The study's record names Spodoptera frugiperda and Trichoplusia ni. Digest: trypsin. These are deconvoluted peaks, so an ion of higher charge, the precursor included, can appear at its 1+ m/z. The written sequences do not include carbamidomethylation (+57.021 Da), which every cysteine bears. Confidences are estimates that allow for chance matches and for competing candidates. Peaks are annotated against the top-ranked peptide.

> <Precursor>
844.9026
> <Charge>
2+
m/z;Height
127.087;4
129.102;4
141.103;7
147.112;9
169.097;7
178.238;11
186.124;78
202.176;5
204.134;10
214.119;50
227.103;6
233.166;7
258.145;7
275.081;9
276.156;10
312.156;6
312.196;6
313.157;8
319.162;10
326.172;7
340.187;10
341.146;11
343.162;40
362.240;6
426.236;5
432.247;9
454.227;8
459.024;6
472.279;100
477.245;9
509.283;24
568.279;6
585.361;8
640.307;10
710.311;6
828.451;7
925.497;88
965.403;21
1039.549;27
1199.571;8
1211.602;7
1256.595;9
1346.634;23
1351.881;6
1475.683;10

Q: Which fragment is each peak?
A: 147.112 -> y1 +K | 276.156 -> y2 +E | 472.279 -> y4 +PV | 585.361 -> y5 +L | 828.451 -> y7 +EN | 925.497 -> y8 +P | 1039.549 -> y9 +N | 1199.571 -> y10 +C | 1346.634 -> y11 +F | 1475.683 -> y12 +E | 214.119 -> b2 +NV | 343.162 -> b3 +E | 129.102 -> y1-H2O | 258.145 -> y2-H2O | 186.124 -> a2 | 227.103 -> internal-PE | 275.081 -> internal-CN | 326.172 -> internal-PVE | 341.146 -> internal-NPE | 454.227 -> internal-PENL

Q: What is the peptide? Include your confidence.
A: {"NVEFCNPENLPVEK": "very high"}